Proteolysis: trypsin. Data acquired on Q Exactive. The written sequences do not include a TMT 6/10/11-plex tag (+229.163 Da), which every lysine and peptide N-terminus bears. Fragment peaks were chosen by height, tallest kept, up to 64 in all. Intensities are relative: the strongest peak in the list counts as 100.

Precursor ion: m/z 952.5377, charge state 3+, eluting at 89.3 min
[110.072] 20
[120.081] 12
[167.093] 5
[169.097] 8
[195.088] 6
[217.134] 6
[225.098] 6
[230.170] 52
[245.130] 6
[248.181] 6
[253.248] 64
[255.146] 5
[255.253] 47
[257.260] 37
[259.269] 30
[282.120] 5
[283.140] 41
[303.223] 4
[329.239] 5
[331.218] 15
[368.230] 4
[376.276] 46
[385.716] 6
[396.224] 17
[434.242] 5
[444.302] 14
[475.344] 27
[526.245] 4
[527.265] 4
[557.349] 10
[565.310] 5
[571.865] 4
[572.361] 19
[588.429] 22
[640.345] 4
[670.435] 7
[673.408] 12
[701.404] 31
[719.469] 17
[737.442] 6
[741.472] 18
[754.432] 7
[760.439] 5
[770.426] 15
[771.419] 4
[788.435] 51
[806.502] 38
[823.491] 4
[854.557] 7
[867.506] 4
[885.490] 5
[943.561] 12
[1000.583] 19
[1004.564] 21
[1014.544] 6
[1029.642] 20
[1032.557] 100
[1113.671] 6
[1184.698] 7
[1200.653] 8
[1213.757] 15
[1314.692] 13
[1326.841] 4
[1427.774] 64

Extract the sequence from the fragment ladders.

Neutral precursor mass: 2854.591 Da, from m/z 952.5377 at charge 3+.

The y ions, taken from the C-terminus, build up from water plus a proton (19.018):
y1 376.276: +357.258 = K(+229.16)
y2 475.344: +99.068 = V
y3 588.429: +113.085 = L/I
y4 719.469: +131.040 = M
y5 806.502: +87.033 = S
y6 943.561: +137.059 = H
y7 1000.583: +57.022 = G
y8 1113.671: +113.088 = L/I
y9 1184.698: +71.027 = A
Gap from the last y ion to MH+: 1670.90 = an unassigned stretch

b ions, from the N-terminus, starting at a proton (1.007):
b1 331.218: +330.211 = T with the terminal +229.16
b2 444.302: +113.084 = L/I
b3 572.361: +128.059 = Q
b4 701.404: +129.043 = E
b5 788.435: +87.031 = S
b6 885.490: +97.055 = P
b7 1032.557: +147.067 = F
b9 1200.653: +168.096 = a gap, perhaps A + P
b10 1314.692: +114.039 = N
b11 1427.774: +113.082 = L/I

From b 1427.774, y 1184.698 and the neutral mass: 244.13 = a gap, perhaps F + P, or L/I + M

Sequence with mass gaps: TLQESPF(168.096 Da)NL(244.13 Da)ALGHSMLVK. L = Leu or Ile.

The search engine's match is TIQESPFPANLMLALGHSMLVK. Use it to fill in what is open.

- PA: calculated 168.090, observed 168.096
- ML: calculated 244.125, observed 244.13
Total: 2854.585 Da calculated, 2854.591 Da from the precursor.

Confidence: 99%
Annotation: 110.072 is H immonium; 120.081 is F immonium; 167.093 is int(GH-CO); 169.097 is int(PA); 195.088 is int(GH); 217.134 is int(PF-CO); 225.098 is int(HS); 230.170 is whole tag; 245.130 is int(PF); 282.120 is int(GHS); 283.140 is int(PAN); 303.223 is a1; 331.218 is b1; 376.276 is y1; 396.224 is int(PANL); 444.302 is b2; 475.344 is y2; 527.265 is int(PFPAN); 572.361 is b3; 588.429 is y3; 640.345 is int(PFPANL); 673.408 is a4; 701.404 is b4; 719.469 is y4; 760.439 is a5; 770.426 is b5-H2O; 788.435 is b5; 806.502 is y5; 885.490 is b6; 943.561 is y6; 1000.583 is y7; 1004.564 is a7; 1014.544 is b7-H2O; 1032.557 is b7; 1113.671 is y8; 1184.698 is y9; 1200.653 is b9; 1314.692 is b10; 1427.774 is b11